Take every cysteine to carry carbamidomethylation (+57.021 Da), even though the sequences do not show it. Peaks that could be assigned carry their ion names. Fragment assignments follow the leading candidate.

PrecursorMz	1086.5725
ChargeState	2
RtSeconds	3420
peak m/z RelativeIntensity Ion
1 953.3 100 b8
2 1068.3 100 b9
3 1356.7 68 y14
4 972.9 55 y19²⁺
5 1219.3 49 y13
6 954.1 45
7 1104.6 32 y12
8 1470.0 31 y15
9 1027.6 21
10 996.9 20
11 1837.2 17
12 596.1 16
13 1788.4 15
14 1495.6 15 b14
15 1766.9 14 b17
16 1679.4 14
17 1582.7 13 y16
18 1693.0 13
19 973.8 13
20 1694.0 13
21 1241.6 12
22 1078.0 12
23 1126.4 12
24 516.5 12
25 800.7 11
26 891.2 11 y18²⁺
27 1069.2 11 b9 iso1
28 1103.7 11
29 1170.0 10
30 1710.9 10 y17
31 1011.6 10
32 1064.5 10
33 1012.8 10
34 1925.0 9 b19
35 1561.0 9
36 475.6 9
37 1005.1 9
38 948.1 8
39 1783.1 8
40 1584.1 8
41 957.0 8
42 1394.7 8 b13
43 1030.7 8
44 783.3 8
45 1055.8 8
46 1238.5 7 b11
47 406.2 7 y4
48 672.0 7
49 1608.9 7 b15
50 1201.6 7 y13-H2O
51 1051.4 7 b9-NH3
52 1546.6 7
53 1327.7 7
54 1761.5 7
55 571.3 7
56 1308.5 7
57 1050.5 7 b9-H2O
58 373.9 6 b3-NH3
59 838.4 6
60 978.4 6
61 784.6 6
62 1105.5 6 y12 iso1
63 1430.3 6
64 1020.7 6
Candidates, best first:
- NIYAQLIDDVAGVTLASASTK and a sodium ion in place of a proton (+21.982 Da), position not fixed by the fragments (90%)
Taxon: Trichococcus patagoniensis | Observed mass: 2171.130 Da

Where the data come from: Organism: Trichococcus patagoniensis. Sample conditions: strain: DSM 18806T; material: cells; treatment: growth at 0 °C; extract: French press lysate, in-gel tryptic digest; fraction: gel slice d. Proteins were cut into peptides with trypsin. MS2 spectra: CID, acquired on LTQ Orbitrap. Fragment masses are of low resolution, good to about 0.5 m/z.